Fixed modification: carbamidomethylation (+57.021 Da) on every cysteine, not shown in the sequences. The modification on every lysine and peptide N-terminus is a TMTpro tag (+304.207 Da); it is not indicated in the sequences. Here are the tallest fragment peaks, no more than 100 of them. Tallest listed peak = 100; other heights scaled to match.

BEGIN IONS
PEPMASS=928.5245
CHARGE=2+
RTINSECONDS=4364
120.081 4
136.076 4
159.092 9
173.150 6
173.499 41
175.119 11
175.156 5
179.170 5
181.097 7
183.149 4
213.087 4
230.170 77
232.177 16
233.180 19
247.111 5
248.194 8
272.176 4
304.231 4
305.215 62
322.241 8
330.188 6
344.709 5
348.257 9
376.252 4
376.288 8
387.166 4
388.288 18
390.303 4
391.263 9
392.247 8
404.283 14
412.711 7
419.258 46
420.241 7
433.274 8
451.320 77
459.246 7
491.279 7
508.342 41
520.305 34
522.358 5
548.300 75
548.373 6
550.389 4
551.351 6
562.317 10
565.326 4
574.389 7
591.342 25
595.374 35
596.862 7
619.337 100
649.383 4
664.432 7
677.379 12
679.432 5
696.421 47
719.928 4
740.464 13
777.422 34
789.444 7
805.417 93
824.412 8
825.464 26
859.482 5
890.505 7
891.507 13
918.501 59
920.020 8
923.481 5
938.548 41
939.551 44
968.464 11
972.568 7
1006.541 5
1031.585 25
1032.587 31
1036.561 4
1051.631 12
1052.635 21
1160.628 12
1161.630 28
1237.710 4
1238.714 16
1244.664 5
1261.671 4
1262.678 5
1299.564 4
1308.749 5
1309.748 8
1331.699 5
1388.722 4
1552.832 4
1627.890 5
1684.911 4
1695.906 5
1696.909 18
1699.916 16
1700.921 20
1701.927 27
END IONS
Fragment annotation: 451.320 y1 | 508.342 y2 | 595.374 y3 | 696.421 y4 | 825.464 y5 | 938.548 y6 | 1051.631 y7 | 1237.710 y8 | 1308.749 y9 | 419.258 b1 | 548.300 b2 | 619.337 b3 | 805.417 b4 | 918.501 b5 | 1031.585 b6 | 1160.628 b7 | 1261.671 b8 | 391.263 a1 | 520.305 a2 | 591.342 a3 | 777.422 a4 | 890.505 a5 | 920.020 prec-NH3++ | 387.166 EAW internal | 159.092 immonium W | 305.215 whole tag | 939.551 y6 iso1 | 1032.587 b6 iso1 | 1262.678 b8 iso1
Shortlist:
1) NEAWILETSGK - 99%
Theoretical neutral mass: 1855.0337 Da
Share of listed intensity explained: 58%
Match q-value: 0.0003
Protein match: Secernin 3 (Scrn3, A0A0G2K189)
Residues: 161-171
Taxon: Rattus norvegicus
Order not shown by the fragments: none

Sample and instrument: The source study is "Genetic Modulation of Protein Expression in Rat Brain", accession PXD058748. The specimen is from Rattus norvegicus. Conditions of this sample: material: whole brain. The peptides come from proteins digested with trypsin. Precursors were fragmented using HCD; instrument: Orbitrap Fusion.